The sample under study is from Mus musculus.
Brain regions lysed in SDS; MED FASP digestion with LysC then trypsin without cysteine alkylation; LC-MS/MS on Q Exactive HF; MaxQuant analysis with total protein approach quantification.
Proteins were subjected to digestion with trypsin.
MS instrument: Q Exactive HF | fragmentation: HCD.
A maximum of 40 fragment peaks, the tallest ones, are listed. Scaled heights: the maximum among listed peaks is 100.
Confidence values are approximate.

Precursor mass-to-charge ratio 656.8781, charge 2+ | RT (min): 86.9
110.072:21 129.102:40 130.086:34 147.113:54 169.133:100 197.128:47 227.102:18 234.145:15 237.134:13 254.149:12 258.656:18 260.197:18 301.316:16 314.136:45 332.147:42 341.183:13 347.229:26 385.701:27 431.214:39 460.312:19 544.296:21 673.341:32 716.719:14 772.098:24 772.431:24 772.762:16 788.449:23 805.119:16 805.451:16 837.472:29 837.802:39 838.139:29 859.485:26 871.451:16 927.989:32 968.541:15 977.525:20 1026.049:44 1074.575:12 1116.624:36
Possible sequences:
- PVGSLAGIGDVLSK 0.99
Calculated monoisotopic mass: 1311.7398 Da | Precursor mass error: +1.4 ppm | Bonds covered: 8 of 13 | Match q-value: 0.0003 | Protein's organism: Mus musculus
Fragment ions:
| m/z | ion |
|---|---|
| 147.113 | y1 |
| 234.145 | y2 |
| 347.229 | y3 |
| 788.449 | y8 |
| 859.485 | y9 |
| 1116.624 | y12 |
| 197.128 | b2 |
| 254.149 | b3 |
| 341.183 | b4 |
| 129.102 | y1-H2O |
| 130.086 | y1-NH3 |
| 544.296 | y5-NH3 |
| 169.133 | a2 |